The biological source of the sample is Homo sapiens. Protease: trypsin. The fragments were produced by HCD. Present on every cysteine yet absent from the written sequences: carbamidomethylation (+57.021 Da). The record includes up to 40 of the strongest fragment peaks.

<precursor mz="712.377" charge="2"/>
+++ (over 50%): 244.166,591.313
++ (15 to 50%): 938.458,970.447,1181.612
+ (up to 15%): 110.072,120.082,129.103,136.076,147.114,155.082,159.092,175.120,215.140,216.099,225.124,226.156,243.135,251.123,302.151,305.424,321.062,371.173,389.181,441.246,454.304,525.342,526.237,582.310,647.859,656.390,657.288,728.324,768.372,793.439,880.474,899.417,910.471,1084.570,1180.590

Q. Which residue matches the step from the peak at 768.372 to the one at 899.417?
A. Taking the difference yields 131.045, in agreement with methionine (M), residue mass 131.040.

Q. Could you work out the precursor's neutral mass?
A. A neutral mass of 1422.739 Da follows from (m/z − 1.00728) × 2.

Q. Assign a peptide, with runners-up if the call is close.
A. [Acetyl]-SLPGFSHMAPLPK
How sure: 99%

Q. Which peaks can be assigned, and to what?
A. y11++ at 591.313; y2 at 244.166; y11 at 1181.612; b9 at 970.447; y4 at 454.304; y1-H2O at 129.103; imm F at 120.082; y10 at 1084.570; y7 at 793.439; y2-H2O at 226.156; y5 at 525.342; b2-H2O at 225.124; b11 at 1180.590; b8 at 899.417; y1 at 147.114; int PGFS at 389.181; y8 at 880.474; int PG at 155.082; y6 at 656.390; y11-H2O++ at 582.310; y12++ at 647.859; int PGF at 302.151; int PGFSHM at 657.288; a2 at 215.140; b7 at 768.372; b2 at 243.135; imm H at 110.072

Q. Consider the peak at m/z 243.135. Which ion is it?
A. The m/z 243.135 peak is b2, meaning the first 2 residues (SL), charge 1+.